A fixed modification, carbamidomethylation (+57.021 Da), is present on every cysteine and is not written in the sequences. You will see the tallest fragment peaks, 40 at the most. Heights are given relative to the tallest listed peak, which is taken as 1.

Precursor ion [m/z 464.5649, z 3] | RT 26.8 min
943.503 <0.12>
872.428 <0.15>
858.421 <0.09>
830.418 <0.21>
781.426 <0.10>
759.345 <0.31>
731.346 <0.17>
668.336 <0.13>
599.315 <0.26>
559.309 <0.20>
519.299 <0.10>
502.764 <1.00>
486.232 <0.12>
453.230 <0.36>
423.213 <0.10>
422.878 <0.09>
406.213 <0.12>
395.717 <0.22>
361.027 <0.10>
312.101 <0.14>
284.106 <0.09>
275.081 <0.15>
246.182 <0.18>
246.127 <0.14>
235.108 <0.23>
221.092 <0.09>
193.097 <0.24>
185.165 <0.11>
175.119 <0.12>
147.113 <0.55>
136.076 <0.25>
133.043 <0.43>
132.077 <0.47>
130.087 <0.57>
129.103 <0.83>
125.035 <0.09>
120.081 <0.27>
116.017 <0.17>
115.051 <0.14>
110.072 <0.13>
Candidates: {"NCLVDRDLCVK": "99%"}
PTMs: only the fixed ones | Chemical formula: C56H98N18O19S2 | Monoisotopic mass: 1390.6697 Da | Intensity explained: 52% | Bonds covered: 8 of 10 | Order not fixed by the main ion series: N1-C2, R6-D7
Fragment assignments:
mz,ion
147.113,y1 +K
246.182,y2 +V
406.213,y3 +C
519.299,y4 +L
395.717,y6++ +RD
453.230,y7++ +D
502.764,y8++ +V
559.309,y9++ +L
275.081,b2 +NC
129.103,y1-H2O
130.087,y1-NH3
486.232,int(VDRD)
133.043,imm. C(cam)

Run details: Origin (species): Homo sapiens. The sample: strain: HUVEC (primary human umbilical vein endothelial cells); material: endothelial cells; extract: cytoplasmic protein fraction; treatment: untreated control; method: Q Exactive, data-dependent acquisition, label-free. The digest was prepared with trypsin. Precursor fragmentation: HCD.